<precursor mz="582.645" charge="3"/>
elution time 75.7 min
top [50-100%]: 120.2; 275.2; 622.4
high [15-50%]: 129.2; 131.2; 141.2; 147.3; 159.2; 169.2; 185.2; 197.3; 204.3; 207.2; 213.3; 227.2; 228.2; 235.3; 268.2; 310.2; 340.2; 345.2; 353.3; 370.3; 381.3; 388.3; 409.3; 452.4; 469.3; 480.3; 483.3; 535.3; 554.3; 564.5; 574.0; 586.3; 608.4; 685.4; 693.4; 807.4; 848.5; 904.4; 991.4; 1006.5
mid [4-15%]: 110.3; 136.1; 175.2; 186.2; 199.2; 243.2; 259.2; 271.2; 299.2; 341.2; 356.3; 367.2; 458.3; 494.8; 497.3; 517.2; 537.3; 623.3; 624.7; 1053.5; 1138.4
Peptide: APVIVQFSN(-nh3)GGASFIAGK
Confidence: medium
Alternative assignments: nothing close
Fragment matches: {"147.3": "y1", "204.3": "y2", "275.2": "y3", "388.3": "y4", "535.3": "y5", "622.4": "y6", "693.4": "y7", "807.4": "y9", "904.4": "y10", "991.4": "y11", "1138.4": "y12", "169.2": "b2", "268.2": "b3", "381.3": "b4", "480.3": "b5", "608.4": "b6", "1053.5": "b11", "370.3": "y4-H2O", "141.2": "a2", "353.3": "a4", "452.4": "a5", "120.2": "immonium F", "623.3": "y6 M+1"}

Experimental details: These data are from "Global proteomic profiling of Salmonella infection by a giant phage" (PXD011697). The sample originates from Salmonella phage SPN3US. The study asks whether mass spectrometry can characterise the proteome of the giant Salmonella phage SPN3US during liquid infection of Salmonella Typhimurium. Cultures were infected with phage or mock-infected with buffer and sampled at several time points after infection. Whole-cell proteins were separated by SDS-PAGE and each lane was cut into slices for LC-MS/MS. Sample conditions: material: cells; medium: M9CA medium with glucose. The protein sample was treated with trypsin for digestion. The peptides were measured on Orbitrap Fusion Lumos. Fragments were measured at unit resolution, so match them within 0.5 m/z.